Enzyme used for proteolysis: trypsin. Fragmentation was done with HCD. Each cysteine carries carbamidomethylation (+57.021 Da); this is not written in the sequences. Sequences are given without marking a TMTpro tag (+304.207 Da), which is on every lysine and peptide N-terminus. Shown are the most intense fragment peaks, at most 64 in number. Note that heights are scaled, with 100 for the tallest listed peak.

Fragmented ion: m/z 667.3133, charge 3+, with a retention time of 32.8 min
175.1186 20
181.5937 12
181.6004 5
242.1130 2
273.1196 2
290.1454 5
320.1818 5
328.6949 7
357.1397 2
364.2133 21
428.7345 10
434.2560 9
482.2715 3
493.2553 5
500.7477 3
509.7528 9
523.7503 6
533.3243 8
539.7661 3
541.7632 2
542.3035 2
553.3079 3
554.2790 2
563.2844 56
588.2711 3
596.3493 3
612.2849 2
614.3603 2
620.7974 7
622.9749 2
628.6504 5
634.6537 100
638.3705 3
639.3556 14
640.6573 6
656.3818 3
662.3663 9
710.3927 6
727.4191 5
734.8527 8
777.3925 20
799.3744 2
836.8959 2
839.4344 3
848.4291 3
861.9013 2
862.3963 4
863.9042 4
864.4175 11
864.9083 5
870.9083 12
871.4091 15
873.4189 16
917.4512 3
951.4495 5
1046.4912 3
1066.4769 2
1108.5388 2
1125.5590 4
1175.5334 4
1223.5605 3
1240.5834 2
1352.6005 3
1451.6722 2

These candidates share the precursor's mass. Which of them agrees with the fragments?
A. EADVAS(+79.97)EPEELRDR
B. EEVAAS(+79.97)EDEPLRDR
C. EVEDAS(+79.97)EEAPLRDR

C fits best. For the b and y ions, the match counts are 3 for A, 6 for B and 13 for C.

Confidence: confident
Annotated peaks: {"y1": 175.12, "y2": 290.15, "y5": 656.38, "y5++": 328.69, "y6": 727.42, "y6++": 364.21, "y7++": 428.73, "y8++": 493.26, "b1": 434.26, "b2": 533.32, "b3": 662.37, "b4": 777.39, "b5": 848.43, "y2-NH3": 273.12, "y4-NH3": 542.30, "y5-H2O": 638.37, "y5-NH3": 639.36, "y5-NH3++": 320.18, "y6-NH3": 710.39, "y7-NH3": 839.43, "y10-H3PO4": 1125.56, "y10-H3PO4++": 563.28, "y11-H3PO4": 1240.58, "y11-H3PO4++": 620.80, "y13-H3PO4++": 734.85, "b6-H3PO4": 917.45, "b7-H3PO4": 1046.49, "b8-H3PO4": 1175.53, "b13-H3PO4++": 864.42, "prec-H3PO4+++": 634.65, "int. PLRD": 482.27}